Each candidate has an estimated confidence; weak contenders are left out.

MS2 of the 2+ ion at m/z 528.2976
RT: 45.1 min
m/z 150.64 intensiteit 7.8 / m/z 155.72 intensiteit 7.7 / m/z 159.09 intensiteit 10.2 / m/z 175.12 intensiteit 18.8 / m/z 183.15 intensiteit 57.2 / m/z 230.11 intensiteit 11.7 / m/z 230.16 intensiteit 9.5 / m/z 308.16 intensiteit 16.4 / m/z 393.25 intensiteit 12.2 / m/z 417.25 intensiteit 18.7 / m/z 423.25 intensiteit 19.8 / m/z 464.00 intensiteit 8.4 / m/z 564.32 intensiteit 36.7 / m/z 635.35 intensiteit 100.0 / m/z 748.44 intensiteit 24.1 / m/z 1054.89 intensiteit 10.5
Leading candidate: [Gln->pyro-Glu]-QVPIAFLER (0.99)
Modifications: cyclisation to pyroglutamate on the N-terminus
Molecular formula: C50H78N12O13
Monoisotopic mass: 1054.5811 Da
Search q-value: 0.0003
Measured neutral mass: 1054.581 Da
Order not fixed by the main ion series: Q1-V2, L7-E8
Annotated peaks: {"y1": 175.12, "b3": 308.16, "y3": 417.25, "y7^2+": 423.25, "y4": 564.32, "y5": 635.35, "y6": 748.44}

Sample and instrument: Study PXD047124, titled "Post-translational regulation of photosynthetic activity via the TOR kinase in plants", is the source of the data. Organism(s): Nicotiana benthamiana. Experimental condition: material: leaf; treatment: biotin labelling; time: 30 min; extract: streptavidin enrichment of biotinylated proteins. The digestion used trypsin. Fragmentation: HCD; instrument: Q Exactive.